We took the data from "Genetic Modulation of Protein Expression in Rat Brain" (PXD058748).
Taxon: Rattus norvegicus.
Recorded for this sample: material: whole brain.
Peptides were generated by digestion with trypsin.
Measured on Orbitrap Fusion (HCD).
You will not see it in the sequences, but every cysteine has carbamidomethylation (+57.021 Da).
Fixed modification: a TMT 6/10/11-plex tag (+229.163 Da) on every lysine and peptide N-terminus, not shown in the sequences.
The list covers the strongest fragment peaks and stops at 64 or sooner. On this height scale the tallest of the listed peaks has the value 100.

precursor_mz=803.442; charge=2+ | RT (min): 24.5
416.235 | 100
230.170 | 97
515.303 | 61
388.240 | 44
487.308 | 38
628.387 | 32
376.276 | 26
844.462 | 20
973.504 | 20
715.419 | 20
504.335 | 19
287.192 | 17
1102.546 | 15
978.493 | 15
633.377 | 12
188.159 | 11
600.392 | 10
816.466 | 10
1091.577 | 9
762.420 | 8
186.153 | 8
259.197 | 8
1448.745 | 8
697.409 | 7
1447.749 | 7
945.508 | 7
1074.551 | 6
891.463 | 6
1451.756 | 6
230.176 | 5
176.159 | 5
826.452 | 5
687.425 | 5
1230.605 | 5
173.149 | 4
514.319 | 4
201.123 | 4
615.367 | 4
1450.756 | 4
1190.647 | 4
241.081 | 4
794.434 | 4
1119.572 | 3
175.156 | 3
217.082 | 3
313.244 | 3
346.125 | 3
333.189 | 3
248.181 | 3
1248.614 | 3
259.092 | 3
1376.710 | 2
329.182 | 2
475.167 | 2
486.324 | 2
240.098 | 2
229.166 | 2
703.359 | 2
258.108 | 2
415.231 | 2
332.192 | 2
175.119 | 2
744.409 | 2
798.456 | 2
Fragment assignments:
376.276 → y1 +K
504.335 → y2 +Q
633.377 → y3 +E
762.420 → y4 +E
891.463 → y5 +E
978.493 → y6 +S
1091.577 → y7 +L
1190.647 → y8 +V
287.192 → b1 +G
416.235 → b2 +E
515.303 → b3 +V
628.387 → b4 +L
715.419 → b5 +S
844.462 → b6 +E
973.504 → b7 +E
1102.546 → b8 +E
1230.605 → b9 +Q
486.324 → y2-H2O
615.367 → y3-H2O
744.409 → y4-H2O
1074.551 → y7-NH3
697.409 → b5-H2O
826.452 → b6-H2O
259.197 → a1
388.240 → a2
487.308 → a3
600.392 → a4
687.425 → a5
816.466 → a6
945.508 → a7
794.434 → precursor-H2O^2
201.123 → internal-LS
217.082 → internal-SE
240.098 → internal-EQ-H2O
241.081 → internal-EE-H2O
258.108 → internal-EQ
259.092 → internal-EE
346.125 → internal-SEE
475.167 → internal-SEEE
230.170 → whole tag
First choice: GEVLSEEEQK (very strong, 99%)
Molecular formula: C63[13C]8H118N14[15N]2O25 | Explained intensity: 87% | Bond coverage: 9 of 9 | Protein: Choline/ethanolamine kinase (Chkb, O54783) | Position in protein: 323-332 | Taxon: Rattus norvegicus | Measured neutral mass: 1604.869 Da